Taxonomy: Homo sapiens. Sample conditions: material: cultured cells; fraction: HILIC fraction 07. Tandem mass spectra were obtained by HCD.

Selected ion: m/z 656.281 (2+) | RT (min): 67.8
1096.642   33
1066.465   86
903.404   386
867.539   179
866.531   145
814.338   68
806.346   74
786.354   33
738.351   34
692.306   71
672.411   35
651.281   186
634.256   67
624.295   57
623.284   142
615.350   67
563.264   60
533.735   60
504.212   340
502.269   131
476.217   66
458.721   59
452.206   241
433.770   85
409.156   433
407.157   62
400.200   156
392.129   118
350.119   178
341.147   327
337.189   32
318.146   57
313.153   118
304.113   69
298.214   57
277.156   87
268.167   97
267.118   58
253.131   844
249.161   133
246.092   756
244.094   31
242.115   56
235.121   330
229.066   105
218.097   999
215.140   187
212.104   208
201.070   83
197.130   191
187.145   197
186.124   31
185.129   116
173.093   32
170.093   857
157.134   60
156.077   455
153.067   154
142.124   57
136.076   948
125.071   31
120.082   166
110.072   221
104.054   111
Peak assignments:
y(1)+ +H: 156.077
y(2)+ +P: 253.131
y(3)+ +F: 400.200
y(4)+ +Y: 563.264
y(5)+ +E: 692.306
y(6)+ +N: 806.346
y(7)+ +P: 903.404
y(7)++: 452.206
y(8)+ +Y: 1066.465
y(8)++: 533.735
b(2)+ +NM: 246.092
b(3)+ +Y: 409.156
y(2)-H2O+: 235.121
b(2)-NH3+: 229.066
b(3)-NH3+: 392.129
a(2)+: 218.097
internal PN: 212.104
internal NE: 244.094
internal PNE: 341.147
internal NEY: 407.157
internal YPNE: 504.212
internal PNEYF: 651.281
M immonium: 104.054
H immonium: 110.072
F immonium: 120.082
Y immonium: 136.076
Interpretation: NMYPNEYFPH, 0.99
Chemical formula: C61H78N14O17S
Cleavages seen: 8 of 9
Species: Homo sapiens
Neutral mass: 1310.547 Da
Order not fixed by the main ion series: N1-M2